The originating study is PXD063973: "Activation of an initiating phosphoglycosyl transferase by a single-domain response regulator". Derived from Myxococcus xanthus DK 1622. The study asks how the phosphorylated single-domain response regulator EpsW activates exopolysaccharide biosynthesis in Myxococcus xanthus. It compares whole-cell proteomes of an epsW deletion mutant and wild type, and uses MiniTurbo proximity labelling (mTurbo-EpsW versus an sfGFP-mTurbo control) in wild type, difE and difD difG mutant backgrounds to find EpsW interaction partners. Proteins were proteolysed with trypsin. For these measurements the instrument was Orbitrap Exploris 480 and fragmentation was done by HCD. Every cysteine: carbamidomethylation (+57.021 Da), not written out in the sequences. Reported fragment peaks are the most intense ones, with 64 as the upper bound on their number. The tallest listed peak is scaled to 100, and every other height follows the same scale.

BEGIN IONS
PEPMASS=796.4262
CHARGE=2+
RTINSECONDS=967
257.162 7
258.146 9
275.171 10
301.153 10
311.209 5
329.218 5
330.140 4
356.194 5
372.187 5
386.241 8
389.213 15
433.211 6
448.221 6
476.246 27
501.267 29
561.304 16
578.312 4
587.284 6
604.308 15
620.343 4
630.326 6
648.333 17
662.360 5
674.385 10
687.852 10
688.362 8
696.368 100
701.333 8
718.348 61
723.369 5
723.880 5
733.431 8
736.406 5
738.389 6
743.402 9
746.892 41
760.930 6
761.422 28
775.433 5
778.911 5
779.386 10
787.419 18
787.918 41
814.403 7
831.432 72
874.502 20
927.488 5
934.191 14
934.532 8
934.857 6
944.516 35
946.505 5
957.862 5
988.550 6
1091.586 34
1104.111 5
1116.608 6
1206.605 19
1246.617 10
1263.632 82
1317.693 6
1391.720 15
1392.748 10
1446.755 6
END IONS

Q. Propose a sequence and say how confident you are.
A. VTKGDFIINQSNQK
Confidence: secure, 99%

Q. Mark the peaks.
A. 257.162 is y2-18; 258.146 is y2-17; 275.171 is y2; 301.153 is KGD internal; 311.209 is b3-18; 329.218 is b3; 330.140 is NQS internal; 356.194 is INQ internal; 372.187 is y3-17; 386.241 is b4; 389.213 is y3; 433.211 is GDFI internal; 448.221 is KGDF internal; 476.246 is y4; 501.267 is b5; 587.284 is y5-17; 604.308 is y5; 620.343 is a6; 630.326 is b6-18; 648.333 is b6; 687.852 is y12-17^2; 696.368 is y12^2; 718.348 is y6; 723.369 is b13^2; 738.389 is y13-17^2; 743.402 is b7-18; 746.892 is y13^2; 761.422 is b7; 787.419 is prec-18^2; 787.918 is prec-17^2; 814.403 is y7-17; 831.432 is y7; 874.502 is b8; 927.488 is y8-17; 944.516 is y8; 988.550 is b9; 1091.586 is y9; 1116.608 is b10; 1206.605 is y10; 1246.617 is y11-17; 1263.632 is y11; 1317.693 is b12; 1391.720 is y12

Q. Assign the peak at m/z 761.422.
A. What appears at m/z 761.422 is b7, namely the first 7 residues (VTKGDFI), charge 1+.